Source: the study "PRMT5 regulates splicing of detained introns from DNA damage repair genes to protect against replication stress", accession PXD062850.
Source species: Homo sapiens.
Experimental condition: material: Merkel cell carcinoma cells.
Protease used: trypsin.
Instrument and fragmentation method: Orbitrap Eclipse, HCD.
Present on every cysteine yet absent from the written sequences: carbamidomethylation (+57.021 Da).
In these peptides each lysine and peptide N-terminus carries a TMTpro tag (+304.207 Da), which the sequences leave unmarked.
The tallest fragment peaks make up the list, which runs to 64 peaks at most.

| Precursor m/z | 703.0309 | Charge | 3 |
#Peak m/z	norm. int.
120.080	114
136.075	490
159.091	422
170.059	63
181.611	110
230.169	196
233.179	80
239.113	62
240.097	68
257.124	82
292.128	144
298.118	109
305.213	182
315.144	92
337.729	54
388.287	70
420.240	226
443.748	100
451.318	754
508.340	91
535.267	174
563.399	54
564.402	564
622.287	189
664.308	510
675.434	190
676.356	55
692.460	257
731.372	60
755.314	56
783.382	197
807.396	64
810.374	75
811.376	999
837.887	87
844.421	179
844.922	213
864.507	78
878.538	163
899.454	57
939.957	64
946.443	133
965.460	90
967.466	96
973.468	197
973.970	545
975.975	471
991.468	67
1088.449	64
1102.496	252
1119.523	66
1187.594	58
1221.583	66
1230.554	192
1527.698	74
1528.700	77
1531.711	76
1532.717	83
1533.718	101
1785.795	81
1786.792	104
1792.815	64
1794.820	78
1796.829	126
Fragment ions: 159.091 is W immonium, 305.213 is whole tag, 420.240 is b1, 451.318 is y1, 508.340 is y2, 676.356 is b4, 807.396 is b5, 844.421 is y12^2, 844.922 is y12^2 isotope, 864.507 is y5, 1187.594 is y7
Candidate: DGQAMLWDLNEGK and a sodium ion in place of a proton (+21.982 Da), position not fixed by the fragments
Conf.: 90%
Protein's organism: Homo sapiens | Measured neutral mass: 2106.071 Da